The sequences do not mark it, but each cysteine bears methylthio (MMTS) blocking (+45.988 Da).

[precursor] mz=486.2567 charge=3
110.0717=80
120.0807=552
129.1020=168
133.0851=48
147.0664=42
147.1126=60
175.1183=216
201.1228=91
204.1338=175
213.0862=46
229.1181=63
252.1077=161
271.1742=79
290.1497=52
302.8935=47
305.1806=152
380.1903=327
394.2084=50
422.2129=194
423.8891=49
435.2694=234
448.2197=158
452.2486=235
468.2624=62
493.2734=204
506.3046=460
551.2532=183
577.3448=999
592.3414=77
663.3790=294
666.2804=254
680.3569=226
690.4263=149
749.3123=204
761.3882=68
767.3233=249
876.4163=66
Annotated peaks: immonium H (110.0717) | immonium F (120.0807) | y1 (175.1183) | b2 (252.1077) | y2-NH3 (271.1742) | int. AAF (290.1497) | b4 (422.2129) | y3 (435.2694) | y4 (506.3046) | b5 (551.2532) | y5 (577.3448) | b6 (666.2804) | y6 (690.4263) | b7-H2O (749.3123) | b7 (767.3233)
Best candidate: HNGLEDTLAAFIR - 99%
Chemical formula: C64H101N19O20
Calculated mass: 1455.7470 Da
Precursor mass error: +0.9 ppm
Matched intensity: 60%
Cleavages seen: 9 of 12
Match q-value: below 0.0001
Protein match: Uncharacterized protein YGR117C (YGR117C, P53270)
Organism: Saccharomyces cerevisiae
Order not shown by the fragments: H1-N2, G3-L4, F11-I12

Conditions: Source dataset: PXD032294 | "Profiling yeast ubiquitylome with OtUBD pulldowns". The sample was prepared from Saccharomyces cerevisiae. Yeast grown in YPD to mid-log phase and lysed by cryogrinding with NEM. Lysate was native or urea-denatured, then pulled down with OtUBD or control resin and eluted with glycine pH 2.5. Proteins were MMTS-alkylated, trypsin-digested and analysed by LC-MS/MS on a Q Exactive. For digestion, trypsin was used. Tandem mass spectra were obtained on Q Exactive.